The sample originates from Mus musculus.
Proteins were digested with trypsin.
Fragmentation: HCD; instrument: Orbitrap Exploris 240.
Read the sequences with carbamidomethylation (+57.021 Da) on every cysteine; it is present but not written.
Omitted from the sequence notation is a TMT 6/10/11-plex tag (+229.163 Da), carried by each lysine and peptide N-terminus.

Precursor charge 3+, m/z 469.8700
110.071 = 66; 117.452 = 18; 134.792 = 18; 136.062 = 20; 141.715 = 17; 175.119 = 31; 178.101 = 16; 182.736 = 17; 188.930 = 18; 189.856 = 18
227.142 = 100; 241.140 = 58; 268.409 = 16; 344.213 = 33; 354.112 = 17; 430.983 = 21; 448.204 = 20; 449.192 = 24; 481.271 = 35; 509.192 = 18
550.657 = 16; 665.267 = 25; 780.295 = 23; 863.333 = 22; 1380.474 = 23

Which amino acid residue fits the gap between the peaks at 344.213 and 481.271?
A difference of 137.058 is observed; it matches histidine (H), residue mass 137.059.

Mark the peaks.
110.071 imm. H, 175.119 y1, 241.140 b3++, 344.213 b2, 449.192 y3, 481.271 b3, 665.267 y5, 780.295 y6, 863.333 y7-CH4SO

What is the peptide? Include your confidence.
GGHM(ox)DTDNCR
Reliability: 0.99
Also possible: nothing close